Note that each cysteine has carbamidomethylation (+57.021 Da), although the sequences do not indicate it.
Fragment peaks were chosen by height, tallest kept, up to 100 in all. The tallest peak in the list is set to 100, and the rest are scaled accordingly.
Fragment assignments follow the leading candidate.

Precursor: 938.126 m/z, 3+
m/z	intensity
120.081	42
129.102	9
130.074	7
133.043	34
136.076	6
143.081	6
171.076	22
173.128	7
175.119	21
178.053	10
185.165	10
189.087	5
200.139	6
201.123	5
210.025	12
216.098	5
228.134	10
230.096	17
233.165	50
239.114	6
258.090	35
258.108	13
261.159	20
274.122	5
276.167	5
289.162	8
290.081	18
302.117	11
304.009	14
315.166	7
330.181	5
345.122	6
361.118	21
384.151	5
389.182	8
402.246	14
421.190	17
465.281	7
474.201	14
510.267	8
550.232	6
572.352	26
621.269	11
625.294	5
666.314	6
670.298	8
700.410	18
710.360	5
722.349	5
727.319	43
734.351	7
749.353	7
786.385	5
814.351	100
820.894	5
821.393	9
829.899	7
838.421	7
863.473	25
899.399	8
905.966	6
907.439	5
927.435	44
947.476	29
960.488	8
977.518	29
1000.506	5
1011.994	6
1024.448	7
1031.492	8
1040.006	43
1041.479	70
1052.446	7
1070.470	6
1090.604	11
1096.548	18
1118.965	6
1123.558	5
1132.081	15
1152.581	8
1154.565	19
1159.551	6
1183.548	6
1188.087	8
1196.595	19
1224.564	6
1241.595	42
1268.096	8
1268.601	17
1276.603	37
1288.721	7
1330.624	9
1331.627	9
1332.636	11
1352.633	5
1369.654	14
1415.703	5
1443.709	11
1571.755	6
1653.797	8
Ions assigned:
- F immonium, 120.081
- y2-NH3^2, 130.074
- C(cam) immonium, 133.043
- int SL-CO, 173.128
- y1, 175.119
- int NL-CO, 200.139
- int SL, 201.123
- int QS, 216.098
- int NL, 228.134
- a2, 233.165
- b2, 261.159
- int LC, 274.122
- y2, 276.167
- int CE, 290.081
- int SLN, 315.166
- int CEA, 361.118
- int PDGN, 384.151
- b3, 421.190
- int LCEA, 474.201
- y4, 510.267
- b4, 550.232
- b5, 621.269
- int PDGNLQ, 625.294
- y5, 670.298
- y6, 727.319
- b6, 734.351
- b14^2, 786.385
- y7, 814.351
- b15-H2O^2, 820.894
- b15-NH3^2, 821.393
- b15^2, 829.899
- y8, 927.435
- b8, 947.476
- y9-NH3, 1024.448
- y19-NH3^2, 1031.492
- y19^2, 1040.006
- y9, 1041.479
- y20^2, 1096.548
- y21-NH3^2, 1123.558
- y10, 1154.565
- b10, 1159.551
- y22^2, 1196.595
- y11-NH3, 1224.564
- y11, 1241.595
- y23-NH3^2, 1268.096
- y23-NH3^2 13C, 1268.601
- y23^2, 1276.603
- b12, 1330.624
- b12 13C, 1331.627
- b12 13C2, 1332.636
- y12-NH3, 1352.633
- y12, 1369.654
- a13, 1415.703
- b13, 1443.709
- b14, 1571.755
- y15, 1653.797
Proposed peptide: FLCEALGRPDGNLQSLNLSGCSFTR 99%
PTMs: only the fixed ones; Molecular formula: C119H190N36O39S2; Monoisotopic mass: 2811.3432 Da; Matched intensity: 68%; Bond coverage: 19 of 24; Source protein: NACHT, LRR and PYD domains-containing protein 13 (NLRP13, Q86W25); Observed mass: 2811.356 Da

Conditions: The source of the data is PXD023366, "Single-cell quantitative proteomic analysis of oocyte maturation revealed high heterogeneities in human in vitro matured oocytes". This sample is of Homo sapiens origin. Single-cell label-free proteomics compared human oocytes at the germinal vesicle (immature) stage with metaphase II oocytes matured in vitro or in vivo, to describe protein changes during maturation and heterogeneity of in vitro matured oocytes. Several oocytes were often taken from the same donor. Conditions of this sample: material: oocyte (single cell); time: metaphase II; treatment: in vitro maturation. Protease used: trypsin. Peptides were fragmented with HCD and the spectra were recorded on Q Exactive HF.